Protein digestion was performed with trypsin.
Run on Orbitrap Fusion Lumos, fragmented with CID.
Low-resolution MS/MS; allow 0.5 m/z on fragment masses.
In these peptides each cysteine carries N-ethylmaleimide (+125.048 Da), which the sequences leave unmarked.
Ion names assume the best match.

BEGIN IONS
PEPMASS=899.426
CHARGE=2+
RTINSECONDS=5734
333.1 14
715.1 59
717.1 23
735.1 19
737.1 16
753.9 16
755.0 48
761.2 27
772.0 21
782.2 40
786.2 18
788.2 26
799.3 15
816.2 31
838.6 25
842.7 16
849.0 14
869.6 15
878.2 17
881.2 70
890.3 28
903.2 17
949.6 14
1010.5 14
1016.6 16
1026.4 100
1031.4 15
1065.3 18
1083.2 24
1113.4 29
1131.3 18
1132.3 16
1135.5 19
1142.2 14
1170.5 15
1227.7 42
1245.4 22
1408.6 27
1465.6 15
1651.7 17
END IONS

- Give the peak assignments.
  y(2) 333.1, y(6) 715.1, b(7)-H2O 753.9, b(7)-NH3 755.0, b(7) 772.0, y(7)-NH3 799.3, y(7) 816.2, precursor-H2O^2+ 890.3, y(9) 1026.4, b(10)-H2O 1065.3, b(10) 1083.2, y(10) 1113.4, y(11) 1170.5, y(12) 1227.7, b(14) 1465.6, b(15) 1651.7

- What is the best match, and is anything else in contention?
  {"DCNLGGSPITPEGVWK": "99%"}